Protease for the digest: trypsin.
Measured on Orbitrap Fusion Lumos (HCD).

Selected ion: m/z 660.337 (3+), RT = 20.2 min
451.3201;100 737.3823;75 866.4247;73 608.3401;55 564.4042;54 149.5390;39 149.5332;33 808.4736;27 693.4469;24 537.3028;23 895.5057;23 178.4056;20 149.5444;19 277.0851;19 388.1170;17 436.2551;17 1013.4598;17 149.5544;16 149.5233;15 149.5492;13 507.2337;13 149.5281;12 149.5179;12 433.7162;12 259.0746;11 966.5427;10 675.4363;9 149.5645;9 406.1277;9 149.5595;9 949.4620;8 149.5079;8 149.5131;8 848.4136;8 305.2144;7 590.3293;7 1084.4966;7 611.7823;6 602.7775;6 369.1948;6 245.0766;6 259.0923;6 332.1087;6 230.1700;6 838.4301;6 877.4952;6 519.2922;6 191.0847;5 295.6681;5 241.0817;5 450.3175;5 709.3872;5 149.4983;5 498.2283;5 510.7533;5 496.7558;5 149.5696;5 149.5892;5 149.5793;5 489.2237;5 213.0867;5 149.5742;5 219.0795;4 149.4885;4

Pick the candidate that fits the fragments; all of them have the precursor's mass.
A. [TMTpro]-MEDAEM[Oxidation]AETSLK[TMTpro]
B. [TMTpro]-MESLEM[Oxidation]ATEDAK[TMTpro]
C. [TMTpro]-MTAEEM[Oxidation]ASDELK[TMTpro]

Answer C: [TMTpro]-MTAEEM[Oxidation]ASDELK[TMTpro]. Matching b and y ions: 3 for A, 2 for B and 13 for C.

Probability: 99%
Peak assignments: 451.3201 -> y1 +K[TMTpro] | 564.4042 -> y2 +L | 693.4469 -> y3 +E | 808.4736 -> y4 +D | 895.5057 -> y5 +S | 966.5427 -> y6 +A | 436.2551 -> b1 +[TMTpro]-M | 537.3028 -> b2 +T | 608.3401 -> b3 +A | 737.3823 -> b4 +E | 866.4247 -> b5 +E | 1013.4598 -> b6 +M[Oxidation] | 1084.4966 -> b7 +A | 675.4363 -> y3-H2O | 877.4952 -> y5-H2O | 519.2922 -> b2-H2O | 590.3293 -> b3-H2O | 848.4136 -> b5-H2O | 949.4620 -> b6-CH4SO | 709.3872 -> a4 | 838.4301 -> a5 | 191.0847 -> internal M[Oxidation]A-CO | 219.0795 -> internal M[Oxidation]A | 241.0817 -> internal EE-H2O | 245.0766 -> internal DE | 259.0746 -> internal EM[Oxidation]-H2O | 259.0923 -> internal EE | 277.0851 -> internal EM[Oxidation] | 332.1087 -> internal SDE | 388.1170 -> internal EEM[Oxidation]-H2O | 406.1277 -> internal EEM[Oxidation] | 305.2144 -> tag ion